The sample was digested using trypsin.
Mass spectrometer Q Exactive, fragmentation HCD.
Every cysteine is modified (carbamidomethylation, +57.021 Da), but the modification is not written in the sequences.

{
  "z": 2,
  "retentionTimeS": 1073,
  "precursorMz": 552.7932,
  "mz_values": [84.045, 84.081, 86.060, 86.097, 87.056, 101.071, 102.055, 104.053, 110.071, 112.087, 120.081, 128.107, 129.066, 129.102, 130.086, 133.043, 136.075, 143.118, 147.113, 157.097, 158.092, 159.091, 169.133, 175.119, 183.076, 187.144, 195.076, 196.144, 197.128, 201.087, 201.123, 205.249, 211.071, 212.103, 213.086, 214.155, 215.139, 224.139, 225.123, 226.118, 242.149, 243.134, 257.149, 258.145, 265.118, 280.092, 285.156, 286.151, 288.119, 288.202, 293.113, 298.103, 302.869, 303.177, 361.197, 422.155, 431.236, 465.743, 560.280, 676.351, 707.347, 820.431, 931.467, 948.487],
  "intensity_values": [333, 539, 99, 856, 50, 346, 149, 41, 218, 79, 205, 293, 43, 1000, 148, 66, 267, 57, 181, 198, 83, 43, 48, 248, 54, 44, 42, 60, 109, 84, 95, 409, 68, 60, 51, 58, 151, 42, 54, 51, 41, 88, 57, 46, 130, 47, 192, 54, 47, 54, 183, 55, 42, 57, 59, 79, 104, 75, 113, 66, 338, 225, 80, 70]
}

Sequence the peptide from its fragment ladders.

Charge 2+ and m/z 552.7932 put the neutral mass of the precursor at 1103.572 Da.

y ladder, starting at 19.018 for water plus a proton, read from the C-terminus:
y1 175.119: +156.101 = R
y2 303.177: +128.058 = Q
y3 431.236: +128.059 = Q
y4 560.280: +129.044 = E
y5 707.347: +147.067 = F
y6 820.431: +113.084 = L/I
y7 948.487: +128.056 = Q
Between the last y ion and the whole peptide (MH+): 156.09 = possibly R, or G + V (order not shown)

b ladder, read from the N-terminal end, beginning with a proton (1.007):
b 157.097: +156.090 = possibly R, or G + V (order not shown)
b 285.156: +128.059 = Q

So far the sequence reads [156.090]QLFEQQR, with masses in place of the unread parts. Mass does not tell L from I, so L stands for either.

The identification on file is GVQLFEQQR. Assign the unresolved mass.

GV weighs 156.090, for the gap of 156.090.
Peptide mass: 1103.572 Da (calculated).

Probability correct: 99%
Peak assignments: 84.05 immonium E-H2O, 86.10 immonium L/I, 101.07 immonium Q, 102.06 immonium E, 112.09 immonium R-NH3, 120.08 immonium F, 129.10 a2, 157.10 b2, 158.09 y1-NH3, 175.12 y1, 214.16 QL-CO internal, 242.15 QL internal, 285.16 b3, 286.15 y2-NH3, 303.18 y2, 431.24 y3, 465.74 y7-H2O²⁺, 560.28 y4, 707.35 y5, 820.43 y6, 931.47 y7-NH3, 948.49 y7